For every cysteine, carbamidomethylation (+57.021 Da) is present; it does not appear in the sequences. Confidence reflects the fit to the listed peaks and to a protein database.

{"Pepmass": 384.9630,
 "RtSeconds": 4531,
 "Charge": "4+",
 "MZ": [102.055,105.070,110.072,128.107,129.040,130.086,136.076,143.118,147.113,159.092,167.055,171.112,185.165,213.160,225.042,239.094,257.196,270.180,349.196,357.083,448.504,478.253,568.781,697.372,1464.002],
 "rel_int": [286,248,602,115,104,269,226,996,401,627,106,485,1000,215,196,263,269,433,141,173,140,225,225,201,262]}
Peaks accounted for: {"102.055": "immonium E", "110.072": "immonium H", "130.086": "y1-NH3", "136.076": "immonium Y", "143.118": "internal-IG-CO", "147.113": "y1", "159.092": "immonium W", "171.112": "internal-IG", "185.165": "a2", "213.160": "b2", "270.180": "b3", "349.196": "y5²⁺", "568.781": "y9-H2O²⁺", "697.372": "y5"}
Best hit: VIGLEAAWHHYLK
Estimated confidence: 90%
Also possible: none close
Calculated mass: 1535.8249 Da; Error: -1.3 ppm; Bonds covered: 4 of 12; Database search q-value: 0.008

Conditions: The sample under study is from Drosophila melanogaster. The digestion used trypsin. MS instrument: Q Exactive.